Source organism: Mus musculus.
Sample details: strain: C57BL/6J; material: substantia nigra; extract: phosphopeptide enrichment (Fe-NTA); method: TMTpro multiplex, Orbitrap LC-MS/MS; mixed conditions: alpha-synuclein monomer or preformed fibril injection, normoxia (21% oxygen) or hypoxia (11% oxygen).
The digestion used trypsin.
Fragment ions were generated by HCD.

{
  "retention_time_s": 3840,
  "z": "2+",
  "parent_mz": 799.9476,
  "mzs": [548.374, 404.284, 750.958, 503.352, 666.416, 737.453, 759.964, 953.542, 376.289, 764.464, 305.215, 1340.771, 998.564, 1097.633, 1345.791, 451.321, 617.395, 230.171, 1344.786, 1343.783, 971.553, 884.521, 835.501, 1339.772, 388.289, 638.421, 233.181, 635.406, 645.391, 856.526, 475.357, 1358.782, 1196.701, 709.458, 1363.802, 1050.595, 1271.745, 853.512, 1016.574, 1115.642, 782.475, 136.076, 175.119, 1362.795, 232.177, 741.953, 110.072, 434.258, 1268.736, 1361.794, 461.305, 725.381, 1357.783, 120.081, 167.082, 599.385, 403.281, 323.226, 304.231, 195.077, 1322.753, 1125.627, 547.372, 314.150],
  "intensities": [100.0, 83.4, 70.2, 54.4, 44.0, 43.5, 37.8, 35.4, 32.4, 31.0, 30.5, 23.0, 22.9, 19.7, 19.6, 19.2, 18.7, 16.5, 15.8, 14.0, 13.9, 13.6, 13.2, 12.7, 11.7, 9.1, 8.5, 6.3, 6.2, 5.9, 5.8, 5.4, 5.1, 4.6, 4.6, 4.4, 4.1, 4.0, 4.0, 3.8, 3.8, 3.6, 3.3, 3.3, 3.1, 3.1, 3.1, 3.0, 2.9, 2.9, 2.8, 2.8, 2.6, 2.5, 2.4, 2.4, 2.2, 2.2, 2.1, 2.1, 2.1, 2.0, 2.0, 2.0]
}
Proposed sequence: (tmtpro)-VVYAFS(ph)PK(tmtpro) (confident, 99%)
Cleavages seen: 7 of 7 | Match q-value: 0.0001 | Neutral mass: 1597.881 Da | Residues whose order the peaks leave open: none
Peak annotations:
y(1) 451.321
y(2) 548.374
b(1) 404.284
b(2) 503.352
b(3) 666.416
b(4) 737.453
b(5) 884.521
y(3)-H3PO4 617.395
y(4)-H3PO4 764.464
y(5)-H3PO4 835.501
y(6)-H3PO4 998.564
y(7)-H3PO4 1097.633
b(6)-H3PO4 953.542
b(7)-H3PO4 1050.595
a(1) 376.289
a(2) 475.357
a(3) 638.421
a(4) 709.458
a(5) 856.526
precursor-H3PO4++ 750.958
imm. F 120.081
imm. Y 136.076
whole tag 305.215